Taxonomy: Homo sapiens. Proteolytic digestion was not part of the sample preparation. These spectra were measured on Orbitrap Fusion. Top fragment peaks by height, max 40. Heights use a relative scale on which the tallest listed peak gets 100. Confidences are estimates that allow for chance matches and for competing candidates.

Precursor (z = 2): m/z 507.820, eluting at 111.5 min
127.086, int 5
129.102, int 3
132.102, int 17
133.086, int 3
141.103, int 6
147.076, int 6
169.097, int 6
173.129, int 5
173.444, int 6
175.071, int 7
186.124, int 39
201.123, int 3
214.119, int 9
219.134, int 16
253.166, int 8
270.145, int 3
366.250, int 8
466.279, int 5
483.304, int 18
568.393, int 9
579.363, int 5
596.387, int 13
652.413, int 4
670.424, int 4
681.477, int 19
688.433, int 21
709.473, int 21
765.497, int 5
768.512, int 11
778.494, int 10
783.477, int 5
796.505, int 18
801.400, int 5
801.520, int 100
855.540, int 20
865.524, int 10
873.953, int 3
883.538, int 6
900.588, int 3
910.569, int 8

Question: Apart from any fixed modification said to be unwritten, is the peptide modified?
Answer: None.

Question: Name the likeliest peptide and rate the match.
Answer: NVIRLISSL
Assignment confidence: 99%

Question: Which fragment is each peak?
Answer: 132.102 = y1, 147.076 = SS-CO internal, 175.071 = SS internal, 186.124 = a2, 201.123 = y2-H2O, 214.119 = b2, 219.134 = y2, 466.279 = b4-NH3, 483.304 = b4, 568.393 = a5, 579.363 = b5-NH3, 596.387 = b5, 670.424 = y6-H2O, 681.477 = a6, 688.433 = y6, 709.473 = b6, 768.512 = a7, 778.494 = b7-H2O, 796.505 = b7, 801.520 = y7, 855.540 = a8, 865.524 = b8-H2O, 883.538 = b8, 900.588 = y8

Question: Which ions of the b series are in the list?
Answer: b2, b4, b5, b6, b7 and b8.

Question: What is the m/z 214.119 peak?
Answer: You are looking at b2 at m/z 214.119, which corresponds to the first 2 residues (NV), charge 1+.

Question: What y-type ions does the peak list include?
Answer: y1, y2, y6, y7 and y8.

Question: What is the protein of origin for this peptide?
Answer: Serine/threonine-protein phosphatase 6 regulatory subunit 3 (PPP6R3, Q5H9R7), residues 346 to 354.